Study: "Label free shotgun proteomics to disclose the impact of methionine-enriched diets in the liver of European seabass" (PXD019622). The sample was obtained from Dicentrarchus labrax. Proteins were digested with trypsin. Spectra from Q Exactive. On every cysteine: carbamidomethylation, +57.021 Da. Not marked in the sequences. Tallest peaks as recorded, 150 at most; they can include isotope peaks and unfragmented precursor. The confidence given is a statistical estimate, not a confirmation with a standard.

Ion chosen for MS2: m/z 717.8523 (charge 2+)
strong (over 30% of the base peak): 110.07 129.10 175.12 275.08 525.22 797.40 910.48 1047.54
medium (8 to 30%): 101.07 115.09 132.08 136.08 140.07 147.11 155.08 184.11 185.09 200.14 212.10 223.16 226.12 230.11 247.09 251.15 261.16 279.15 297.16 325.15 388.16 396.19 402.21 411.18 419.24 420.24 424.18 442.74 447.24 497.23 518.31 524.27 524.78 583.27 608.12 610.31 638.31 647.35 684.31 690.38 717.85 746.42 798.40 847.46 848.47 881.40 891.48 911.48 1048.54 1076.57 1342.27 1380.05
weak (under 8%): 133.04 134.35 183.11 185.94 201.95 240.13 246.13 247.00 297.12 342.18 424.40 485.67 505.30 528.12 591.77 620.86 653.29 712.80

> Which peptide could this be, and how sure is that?
NCLHIITMYNR - almost certain, 99%

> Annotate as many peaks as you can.
797.40 y6, 910.48 y7, 275.08 b2, 110.07 imm(H), 1047.54 y8, 525.22 b4, 175.12 y1, 684.31 y5, 1048.54 y8 isotope, 136.08 imm(Y), 911.48 y7 isotope, 798.40 y6 isotope, 717.85 precursor++, 388.16 b3, 638.31 b5, 497.23 a4, 251.15 internal-LH, 223.16 internal-LH-CO, 247.09 a2, 524.78 y8++ isotope, 583.27 y4, 524.27 y8++, 447.24 y7-NH3++, 411.18 internal-CLH, 133.04 imm(C(cam))

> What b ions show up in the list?
b2, b3, b4 and b5.

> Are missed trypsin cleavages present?
Count: 0.